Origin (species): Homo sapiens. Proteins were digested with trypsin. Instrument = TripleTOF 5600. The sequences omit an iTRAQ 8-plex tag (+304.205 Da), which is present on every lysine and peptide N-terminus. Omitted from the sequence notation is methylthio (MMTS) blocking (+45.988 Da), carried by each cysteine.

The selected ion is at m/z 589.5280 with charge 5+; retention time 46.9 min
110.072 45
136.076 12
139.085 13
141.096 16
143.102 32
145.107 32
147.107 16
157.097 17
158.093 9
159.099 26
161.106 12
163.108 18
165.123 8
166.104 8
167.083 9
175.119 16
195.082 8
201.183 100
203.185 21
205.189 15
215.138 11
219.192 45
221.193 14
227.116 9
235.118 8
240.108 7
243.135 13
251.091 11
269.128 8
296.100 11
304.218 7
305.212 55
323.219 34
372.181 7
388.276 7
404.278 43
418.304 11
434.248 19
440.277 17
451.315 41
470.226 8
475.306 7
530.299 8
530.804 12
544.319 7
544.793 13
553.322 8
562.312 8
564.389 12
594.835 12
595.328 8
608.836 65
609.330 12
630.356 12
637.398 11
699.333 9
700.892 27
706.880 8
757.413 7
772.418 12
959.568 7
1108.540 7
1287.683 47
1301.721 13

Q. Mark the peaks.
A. 110.072 -> H immonium | 305.212 -> tag ion | 434.248 -> b1 | 451.315 -> y1 | 530.299 -> y6 2+ | 562.312 -> b2 | 608.836 -> b7 2+ | 700.892 -> b9 2+ | 706.880 -> y9-H2O 2+ | 757.413 -> y4-NH3 | 772.418 -> y10 2+ | 959.568 -> b5 | 1287.683 -> b8 | 1301.721 -> y8

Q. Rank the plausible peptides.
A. EQLRQEQALLEEIERHGEK (confidence 0.99)